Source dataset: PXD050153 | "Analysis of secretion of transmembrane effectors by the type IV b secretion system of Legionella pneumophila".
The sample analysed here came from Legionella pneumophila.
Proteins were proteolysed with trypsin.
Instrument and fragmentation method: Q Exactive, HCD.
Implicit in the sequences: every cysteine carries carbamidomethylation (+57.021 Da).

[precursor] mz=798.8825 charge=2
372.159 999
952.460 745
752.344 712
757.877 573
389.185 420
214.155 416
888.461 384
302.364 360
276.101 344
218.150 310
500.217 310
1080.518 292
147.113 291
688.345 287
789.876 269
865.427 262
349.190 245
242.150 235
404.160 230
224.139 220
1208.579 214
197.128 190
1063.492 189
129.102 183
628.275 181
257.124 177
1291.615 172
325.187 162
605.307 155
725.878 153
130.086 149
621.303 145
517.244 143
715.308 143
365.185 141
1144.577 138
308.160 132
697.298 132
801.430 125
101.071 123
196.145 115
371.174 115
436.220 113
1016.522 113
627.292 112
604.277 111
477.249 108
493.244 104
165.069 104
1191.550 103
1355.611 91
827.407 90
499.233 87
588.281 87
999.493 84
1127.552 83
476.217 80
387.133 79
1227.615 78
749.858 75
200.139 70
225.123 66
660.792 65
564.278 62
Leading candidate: QLM(+15.99)QQSIMQQM(+15.99)AK
Confidence in the match: probable
Not ruled out: QLM(+15.99)QQSIM(+15.99)QQMAK, outside chance
Localization is not certain.
Elemental formula: C64H113N19O22S3; Theoretical neutral mass: 1595.7470 Da; Error: +2.2 ppm; Backbone bonds with an ion: 11 of 12; Stretches of unproven order: Q1-L2
Peak assignments for the first candidate:
a1: 101.071
y1-H2O: 129.102
y1-NH3: 130.086
y1: 147.113
y2-H2O: 200.139
a2: 214.155
y2: 218.150
b2-H2O: 224.139
b2-NH3: 225.123
b2: 242.150
internal QQ: 257.124
internal M(+15.99)Q: 276.101
b3-CH4SO: 325.187
y3: 365.185
b3-H2O: 371.174
b3-NH3: 372.159
b3: 389.185
internal M(+15.99)QQ: 404.160
y4-NH3: 476.217
y4: 493.244
b4-H2O: 499.233
b4-NH3: 500.217
b4: 517.244
y5-NH3: 604.277
y5: 621.303
b5-H2O: 627.292
b5-NH3: 628.275
y6-CH4SO: 688.345
b6-NH3: 715.308
y6: 752.344
prec-H2O 2+: 789.876
y7-CH4SO: 801.430
b7-H2O: 827.407
y7: 865.427
y8-CH4SO: 888.461
y8: 952.460
y9-CH4SO: 1016.522
y9-NH3: 1063.492
y9: 1080.518
y10-CH4SO: 1144.577
y10-NH3: 1191.550
y10: 1208.579
y11-CH4SO: 1291.615
y11: 1355.611